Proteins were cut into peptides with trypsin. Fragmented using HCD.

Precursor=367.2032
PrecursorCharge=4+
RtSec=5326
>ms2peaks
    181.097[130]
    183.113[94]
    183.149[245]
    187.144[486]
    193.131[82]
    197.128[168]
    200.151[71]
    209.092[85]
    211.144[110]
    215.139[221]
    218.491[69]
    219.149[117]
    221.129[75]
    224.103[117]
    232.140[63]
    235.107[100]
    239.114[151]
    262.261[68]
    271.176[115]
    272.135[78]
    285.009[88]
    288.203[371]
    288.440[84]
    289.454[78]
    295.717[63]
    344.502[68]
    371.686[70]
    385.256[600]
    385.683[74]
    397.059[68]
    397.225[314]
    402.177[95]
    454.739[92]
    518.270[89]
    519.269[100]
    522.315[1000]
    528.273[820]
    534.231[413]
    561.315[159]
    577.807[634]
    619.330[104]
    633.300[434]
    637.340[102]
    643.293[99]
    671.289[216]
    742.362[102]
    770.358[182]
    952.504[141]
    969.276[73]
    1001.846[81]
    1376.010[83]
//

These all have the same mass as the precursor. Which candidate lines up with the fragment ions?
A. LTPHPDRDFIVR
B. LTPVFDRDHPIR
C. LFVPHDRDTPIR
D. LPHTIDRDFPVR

Answer: B
The counts of b and y ions that match are 2 for A, 10 for B, 3 for C and 1 for D.

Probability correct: 0.99
Labelled peaks: 522.32 is y4+ | 528.27 is y8++ | 577.81 is y9++ | 385.26 is y3+ | 187.14 is a2+ | 534.23 is internal FDRD | 288.20 is y2+ | 397.23 is y6++ | 183.15 is internal PI-CO | 215.14 is b2+ | 197.13 is b2-H2O+ | 271.18 is y2-NH3+ | 211.14 is internal PI | 619.33 is y5-H2O+ | 637.34 is y5+ | 519.27 is y8-H2O++ | 454.74 is y7++ | 518.27 is internal VFDR | 193.13 is y3++ | 272.14 is internal DR